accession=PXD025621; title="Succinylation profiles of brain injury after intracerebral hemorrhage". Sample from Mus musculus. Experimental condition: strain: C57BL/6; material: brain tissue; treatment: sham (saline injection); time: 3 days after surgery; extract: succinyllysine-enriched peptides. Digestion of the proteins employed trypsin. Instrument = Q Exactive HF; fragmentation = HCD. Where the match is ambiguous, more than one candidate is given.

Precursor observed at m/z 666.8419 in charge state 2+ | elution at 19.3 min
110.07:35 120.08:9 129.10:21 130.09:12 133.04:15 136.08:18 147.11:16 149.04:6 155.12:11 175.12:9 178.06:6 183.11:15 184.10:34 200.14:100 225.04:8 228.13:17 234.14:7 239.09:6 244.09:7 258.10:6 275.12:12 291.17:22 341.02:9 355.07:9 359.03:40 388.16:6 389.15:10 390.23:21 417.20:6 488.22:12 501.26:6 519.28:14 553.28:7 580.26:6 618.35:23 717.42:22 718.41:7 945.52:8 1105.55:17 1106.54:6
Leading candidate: NIC[+57.0215]K[+100.0160]VVEVGSK (99%)
Calculated mass: 1331.6755 Da | Matched intensity: 58% | Protein's organism: Mus musculus | Measured neutral mass: 1331.669 Da | Order not shown by the fragments: N1-I2
Ions assigned:
110.07 35 ?
120.08 9 ?
129.10 21 y1-H2O
130.09 12 y1-NH3
133.04 15 Imm-C(cam)
136.08 18 ?
147.11 16 y1
149.04 6 ?
155.12 11 ?
175.12 9 ?
178.06 6 ?
183.11 15 ?
184.10 34 ?
200.14 100 a2
225.04 8 ?
228.13 17 b2
234.14 7 y2
239.09 6 ?
244.09 7 ?
258.10 6 ?
275.12 12 ?
291.17 22 y3
341.02 9 ?
355.07 9 ?
359.03 40 ?
388.16 6 b3
389.15 10 internal C[+57.0215]K[+100.0160]
390.23 21 y4
417.20 6 ?
488.22 12 internal C[+57.0215]K[+100.0160]V
501.26 6 y5-H2O
519.28 14 y5
553.28 7 y9++
580.26 6 ?
618.35 23 y6
717.42 22 y7
718.41 7 ?
945.52 8 y8
1105.55 17 y9
1106.54 6 ?